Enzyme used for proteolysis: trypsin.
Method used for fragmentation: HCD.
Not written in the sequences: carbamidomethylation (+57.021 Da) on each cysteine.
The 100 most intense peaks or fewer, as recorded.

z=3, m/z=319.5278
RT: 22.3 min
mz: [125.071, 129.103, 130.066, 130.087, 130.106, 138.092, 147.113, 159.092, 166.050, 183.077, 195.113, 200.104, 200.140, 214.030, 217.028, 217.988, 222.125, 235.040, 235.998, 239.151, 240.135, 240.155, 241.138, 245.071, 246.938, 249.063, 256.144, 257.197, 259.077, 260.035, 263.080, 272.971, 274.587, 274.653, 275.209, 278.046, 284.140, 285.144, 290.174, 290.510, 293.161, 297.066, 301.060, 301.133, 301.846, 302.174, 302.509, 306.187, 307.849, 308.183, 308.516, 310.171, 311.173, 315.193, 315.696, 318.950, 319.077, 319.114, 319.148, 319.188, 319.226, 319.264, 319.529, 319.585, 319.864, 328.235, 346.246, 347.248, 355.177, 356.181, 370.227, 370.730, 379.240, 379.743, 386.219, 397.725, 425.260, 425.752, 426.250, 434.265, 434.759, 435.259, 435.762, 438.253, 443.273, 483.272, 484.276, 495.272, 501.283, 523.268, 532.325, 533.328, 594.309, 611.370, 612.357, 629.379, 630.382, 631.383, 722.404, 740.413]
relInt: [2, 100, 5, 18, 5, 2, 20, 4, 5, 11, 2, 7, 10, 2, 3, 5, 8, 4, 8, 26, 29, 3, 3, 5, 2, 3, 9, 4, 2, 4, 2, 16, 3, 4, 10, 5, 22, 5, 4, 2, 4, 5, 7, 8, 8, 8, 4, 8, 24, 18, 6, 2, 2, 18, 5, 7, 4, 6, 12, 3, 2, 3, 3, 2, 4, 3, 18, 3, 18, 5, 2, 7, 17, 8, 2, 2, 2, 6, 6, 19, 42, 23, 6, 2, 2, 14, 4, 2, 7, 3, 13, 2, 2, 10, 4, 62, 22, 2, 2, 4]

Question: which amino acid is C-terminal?
Lysine, written K.

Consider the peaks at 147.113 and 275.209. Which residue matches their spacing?
The gap is 128.096, which matches lysine (K), residue mass 128.095.

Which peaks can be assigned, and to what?
129.10: y1-H2O; 130.09: y1-NH3; 130.11: y1-H2O iso1; 147.11: y1; 159.09: imm W; 183.08: b2-NH3; 200.10: b2; 257.20: y2-H2O; 275.21: y2; 315.19: y5^2+; 315.70: y5^2+ iso1; 319.53: precursor^3+; 319.86: precursor^3+ iso1; 328.24: y3-H2O; 346.25: y3; 347.25: y3 iso1; 355.18: internal PWA; 356.18: internal PWA iso1; 370.73: y6-NH3^2+; 379.24: y6^2+; 379.74: y6^2+ iso1; 386.22: internal WAK; 434.76: y7-NH3^2+; 435.26: y7-NH3^2+ iso1; 435.76: y7-NH3^2+ iso2; 443.27: y7^2+; 483.27: internal KPWA; 484.28: internal KPWA iso1; 532.33: y4; 533.33: y4 iso1; 594.31: b5-NH3; 612.36: y5-NH3; 629.38: y5; 630.38: y5 iso1; 631.38: y5 iso2

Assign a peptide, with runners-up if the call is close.
AQKPWAKK
Chance of being right: 99%
Close rivals: none

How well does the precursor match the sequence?
m/z calculated: 319.5274. Resulting error: +1.3 ppm.

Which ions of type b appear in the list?
b2.